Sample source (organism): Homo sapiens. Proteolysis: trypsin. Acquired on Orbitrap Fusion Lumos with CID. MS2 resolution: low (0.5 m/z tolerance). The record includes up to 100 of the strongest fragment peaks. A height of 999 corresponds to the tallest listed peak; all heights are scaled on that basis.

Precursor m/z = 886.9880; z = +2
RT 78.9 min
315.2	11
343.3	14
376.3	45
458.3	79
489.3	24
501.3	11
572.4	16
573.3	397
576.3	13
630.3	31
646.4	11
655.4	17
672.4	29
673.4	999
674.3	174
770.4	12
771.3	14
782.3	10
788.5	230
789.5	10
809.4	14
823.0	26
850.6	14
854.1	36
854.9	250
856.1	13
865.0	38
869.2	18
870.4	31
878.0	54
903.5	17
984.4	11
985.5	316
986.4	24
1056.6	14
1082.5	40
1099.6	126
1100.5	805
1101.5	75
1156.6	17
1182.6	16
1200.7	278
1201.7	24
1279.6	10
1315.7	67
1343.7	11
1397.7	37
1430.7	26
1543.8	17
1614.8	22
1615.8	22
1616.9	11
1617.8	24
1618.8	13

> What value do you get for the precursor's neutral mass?
A neutral mass of 1771.961 Da follows from (m/z − 1.00728) × 2.

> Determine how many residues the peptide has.
It has 12 residues.

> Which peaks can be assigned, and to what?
[(673.4, "y4"), (1100.5, "b8"), (573.3, "b3"), (985.5, "b7"), (1200.7, "y9"), (788.5, "y5"), (674.3, "b4"), (1099.6, "y8"), (458.3, "b2"), (1101.5, "b8 M+1"), (1315.7, "y10"), (878.0, "precursor-H2O 2+"), (376.3, "y1"), (1397.7, "b11"), (870.4, "b6"), (1430.7, "y11"), (1201.7, "y9 M+1"), (489.3, "y2"), (986.4, "b7 M+1"), (315.2, "a1"), (789.5, "y5 M+1")]

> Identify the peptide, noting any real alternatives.
[TMT6plex]-IDDTPVDDPSLK[TMT6plex]
Match probability: 99%
Next best: none found

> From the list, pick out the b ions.
b2, b3, b4, b6, b7, b8 and b11.

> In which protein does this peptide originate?
F-box/LRR-repeat protein 3 (FBXL3, Q9UKT7), residues 179 to 190.

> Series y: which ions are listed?
y1, y2, y4, y5, y8, y9, y10 and y11.